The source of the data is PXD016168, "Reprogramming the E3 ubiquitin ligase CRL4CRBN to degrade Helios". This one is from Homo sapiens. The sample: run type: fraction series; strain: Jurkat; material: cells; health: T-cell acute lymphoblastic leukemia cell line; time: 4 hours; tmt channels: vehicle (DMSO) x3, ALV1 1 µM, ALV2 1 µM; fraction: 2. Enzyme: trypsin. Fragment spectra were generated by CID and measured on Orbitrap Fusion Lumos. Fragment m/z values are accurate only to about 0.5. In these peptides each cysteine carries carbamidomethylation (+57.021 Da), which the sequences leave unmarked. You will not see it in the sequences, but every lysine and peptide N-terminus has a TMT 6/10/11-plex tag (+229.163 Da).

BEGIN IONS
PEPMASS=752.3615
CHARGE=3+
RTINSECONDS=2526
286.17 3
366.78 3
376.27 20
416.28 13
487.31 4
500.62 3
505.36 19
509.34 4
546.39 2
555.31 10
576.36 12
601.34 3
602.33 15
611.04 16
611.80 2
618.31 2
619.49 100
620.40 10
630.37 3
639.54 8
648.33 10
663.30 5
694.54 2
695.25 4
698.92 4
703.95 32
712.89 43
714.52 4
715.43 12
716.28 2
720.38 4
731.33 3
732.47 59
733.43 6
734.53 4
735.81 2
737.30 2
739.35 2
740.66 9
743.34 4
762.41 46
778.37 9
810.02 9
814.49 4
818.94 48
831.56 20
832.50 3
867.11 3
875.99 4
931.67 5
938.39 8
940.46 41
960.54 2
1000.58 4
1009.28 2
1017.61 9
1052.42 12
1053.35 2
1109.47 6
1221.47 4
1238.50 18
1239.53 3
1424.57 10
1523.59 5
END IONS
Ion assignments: {"y1+ +K": 376.27, "y2+ +E": 505.36, "y3+ +N": 619.49, "y4+ +I": 732.47, "y4++": 366.78, "y5+ +V": 831.56, "y6+ +E": 960.54, "y7+ +G": 1017.61, "y7++": 509.34, "y11++": 739.35, "b2+ +SV": 416.28, "b3+ +C": 576.36, "b4+ +S": 663.30, "b5+ +D": 778.37, "b6+ +C": 938.39, "b7+ +N": 1052.42, "b8+ +G": 1109.47, "b8++": 555.31, "b9+ +E": 1238.50, "b10++ +G": 648.33, "b11+ +E": 1424.57, "b11++": 712.89, "b12+ +V": 1523.59, "b12++": 762.41, "b13++ +I": 818.94, "b14++ +N": 875.99, "b15++ +E": 940.46, "y2-H2O+": 487.31, "y3-H2O+": 601.34, "y4-H2O+": 714.52, "y4-NH3+": 715.43, "y5-NH3+": 814.49, "y7-NH3+": 1000.58, "b9-NH3+": 1221.47, "b9-H2O++": 611.04, "b11-H2O++": 703.95, "b13-H2O++": 810.02, "y9++ or y3-NH3+": 602.33, "y3+ 13C": 620.40, "y4-NH3+ 13C": 716.28, "y4+ 13C": 733.43, "y5+ 13C": 832.50, "b7+ 13C": 1053.35, "b9+ 13C": 1239.53}
Peptide matches:
1. SVCSDCNGEGEVINEK [secure]
Elemental formula: C85[13C]8H153N23[15N]2O35S2
Calculated mass: 2254.0611 Da
Bonds covered: 14 of 15
Protein: DnaJ homolog subfamily A member 2 (DNAJA2, O60884)
Taxon: Homo sapiens
Termini: one end was not made by the enzyme
Stretches of unproven order: S1-V2